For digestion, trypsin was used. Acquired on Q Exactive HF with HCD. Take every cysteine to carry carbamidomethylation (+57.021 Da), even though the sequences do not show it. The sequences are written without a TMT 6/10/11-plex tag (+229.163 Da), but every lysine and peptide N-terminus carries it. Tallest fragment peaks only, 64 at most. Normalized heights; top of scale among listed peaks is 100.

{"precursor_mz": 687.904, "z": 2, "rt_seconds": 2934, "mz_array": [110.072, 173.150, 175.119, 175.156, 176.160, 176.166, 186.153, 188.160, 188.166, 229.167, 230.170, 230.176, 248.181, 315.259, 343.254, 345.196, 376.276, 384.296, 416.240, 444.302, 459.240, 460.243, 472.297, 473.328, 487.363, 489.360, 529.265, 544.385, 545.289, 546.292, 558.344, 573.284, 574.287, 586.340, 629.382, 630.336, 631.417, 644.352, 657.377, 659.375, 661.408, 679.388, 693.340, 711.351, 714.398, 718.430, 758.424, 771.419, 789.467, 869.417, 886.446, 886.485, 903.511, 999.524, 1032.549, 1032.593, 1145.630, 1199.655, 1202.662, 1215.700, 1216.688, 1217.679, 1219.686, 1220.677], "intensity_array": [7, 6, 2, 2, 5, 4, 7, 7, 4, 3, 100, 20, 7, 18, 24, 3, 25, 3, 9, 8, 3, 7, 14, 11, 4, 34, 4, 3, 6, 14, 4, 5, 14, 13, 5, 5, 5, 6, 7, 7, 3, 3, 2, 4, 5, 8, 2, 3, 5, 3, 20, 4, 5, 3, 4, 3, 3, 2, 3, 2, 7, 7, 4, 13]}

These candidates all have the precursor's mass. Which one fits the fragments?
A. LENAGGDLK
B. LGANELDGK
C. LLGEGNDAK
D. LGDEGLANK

LENAGGDLK (A). Count the b and y ions that match: 15 for A, 6 for B, 5 for C and 5 for D.

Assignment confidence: 99%
Fragment annotation:
230.170 tag ion
315.259 a1
343.254 b1
376.276 y1
444.302 a2
472.297 b2
489.360 y2
558.344 a3
586.340 b3
629.382 a4
657.377 b4
661.408 y4
679.388 prec-NH3^2
714.398 b5
718.430 y5
771.419 b6
789.467 y6
869.417 b7-NH3
886.446 b7
886.485 y7-NH3
903.511 y7
999.524 b8
1032.549 y8